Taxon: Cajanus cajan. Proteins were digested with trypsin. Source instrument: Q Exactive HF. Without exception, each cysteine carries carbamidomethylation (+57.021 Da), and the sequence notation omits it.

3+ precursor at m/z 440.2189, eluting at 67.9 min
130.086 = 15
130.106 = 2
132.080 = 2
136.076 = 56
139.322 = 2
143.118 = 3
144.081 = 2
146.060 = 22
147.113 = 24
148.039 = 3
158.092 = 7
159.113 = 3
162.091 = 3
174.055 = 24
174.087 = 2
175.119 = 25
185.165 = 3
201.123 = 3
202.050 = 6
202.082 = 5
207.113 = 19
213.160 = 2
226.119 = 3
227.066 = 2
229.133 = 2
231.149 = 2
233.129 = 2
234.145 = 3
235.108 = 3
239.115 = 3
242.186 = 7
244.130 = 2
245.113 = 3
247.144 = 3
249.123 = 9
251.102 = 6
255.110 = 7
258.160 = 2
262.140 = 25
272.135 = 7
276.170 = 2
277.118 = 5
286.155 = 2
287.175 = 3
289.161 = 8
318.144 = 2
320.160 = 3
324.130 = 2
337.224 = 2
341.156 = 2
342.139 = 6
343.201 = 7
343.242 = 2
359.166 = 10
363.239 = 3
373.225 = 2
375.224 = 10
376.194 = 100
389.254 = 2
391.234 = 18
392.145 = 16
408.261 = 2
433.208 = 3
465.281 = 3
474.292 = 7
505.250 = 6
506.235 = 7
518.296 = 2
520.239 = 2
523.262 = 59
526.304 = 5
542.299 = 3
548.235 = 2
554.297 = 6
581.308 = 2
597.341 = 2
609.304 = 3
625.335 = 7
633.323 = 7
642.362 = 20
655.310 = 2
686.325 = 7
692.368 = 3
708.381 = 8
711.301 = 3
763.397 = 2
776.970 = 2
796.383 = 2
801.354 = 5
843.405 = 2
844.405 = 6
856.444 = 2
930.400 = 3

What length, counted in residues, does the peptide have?
Its length is 10 residues.

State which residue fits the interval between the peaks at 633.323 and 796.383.
Difference 163.060, in line with tyrosine (Y) (residue mass 163.063).

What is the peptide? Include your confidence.
LKFEDYFSNR
How sure: 99%

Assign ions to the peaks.
y1 (175.119); y2 (289.161); y3 (376.194); y4 (523.262); y5 (686.325); y6 (801.354); y7 (930.400); b2 (242.186); b3 (389.254); b4 (518.296); b5 (633.323); b6 (796.383); y1-NH3 (158.092); y2-NH3 (272.135); y3-NH3 (359.166); y4-H2O (505.250); y4-NH3 (506.235); int(SN-CO) (174.087); int(SN) (202.082); int(FS-CO) (207.113); int(FS) (235.108); int(FE-CO) (249.123); int(KF) (276.170); int(FE) (277.118); int(FED) (392.145); int(KFED) (520.239); imm. Y (136.076)

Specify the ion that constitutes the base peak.
The peak at m/z 376.194 belongs to y3, i.e. the last 3 residues (SNR), charge 1+.

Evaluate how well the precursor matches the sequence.
The error is -0.4 ppm, given a calculated m/z of 440.2191.

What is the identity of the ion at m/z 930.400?
At m/z 930.400 the ion is y7, which denotes the last 7 residues (EDYFSNR), charge 1+.